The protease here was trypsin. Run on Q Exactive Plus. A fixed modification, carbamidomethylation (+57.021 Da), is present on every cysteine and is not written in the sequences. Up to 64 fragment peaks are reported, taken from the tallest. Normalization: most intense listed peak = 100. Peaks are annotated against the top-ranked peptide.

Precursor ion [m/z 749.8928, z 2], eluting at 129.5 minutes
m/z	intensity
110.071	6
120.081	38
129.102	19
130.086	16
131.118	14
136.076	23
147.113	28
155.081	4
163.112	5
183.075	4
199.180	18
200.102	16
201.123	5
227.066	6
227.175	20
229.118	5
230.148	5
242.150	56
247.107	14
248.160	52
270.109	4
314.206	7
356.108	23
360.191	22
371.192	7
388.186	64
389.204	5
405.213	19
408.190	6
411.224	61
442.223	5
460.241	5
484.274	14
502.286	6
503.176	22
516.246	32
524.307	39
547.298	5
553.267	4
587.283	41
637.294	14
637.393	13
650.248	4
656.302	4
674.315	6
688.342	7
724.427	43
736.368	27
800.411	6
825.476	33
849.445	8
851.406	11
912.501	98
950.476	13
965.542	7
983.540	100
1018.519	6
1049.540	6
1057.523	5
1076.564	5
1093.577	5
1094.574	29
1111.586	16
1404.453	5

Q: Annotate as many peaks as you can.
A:
| m/z | ion |
|---|---|
| 129.102 | y1-H2O |
| 130.086 | y1-NH3 |
| 136.076 | imm(Y) |
| 147.113 | y1 |
| 199.180 | int LL-CO |
| 200.102 | int QA |
| 201.123 | int SL |
| 227.175 | int LL |
| 230.148 | y2-H2O |
| 242.150 | int LQ |
| 247.107 | a2 |
| 248.160 | y2 |
| 314.206 | int SLL |
| 360.191 | a3 |
| 388.186 | b3 |
| 389.204 | int STSL |
| 405.213 | int YLQ |
| 411.224 | y3 |
| 516.246 | b4 |
| 524.307 | y4 |
| 547.298 | y10-H2O++ |
| 587.283 | b5 |
| 637.393 | y5 |
| 656.302 | b6-H2O |
| 674.315 | b6 |
| 724.427 | y6 |
| 825.476 | y7 |
| 912.501 | y8 |
| 983.540 | y9 |
| 1094.574 | y10-NH3 |

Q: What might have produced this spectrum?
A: [Gln->pyro-Glu]-QYLQASTSLLYTK
Estimated probability: 99%
Also possible: none

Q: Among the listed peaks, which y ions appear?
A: y1, y2, y3, y4, y5, y6, y7, y8 and y9.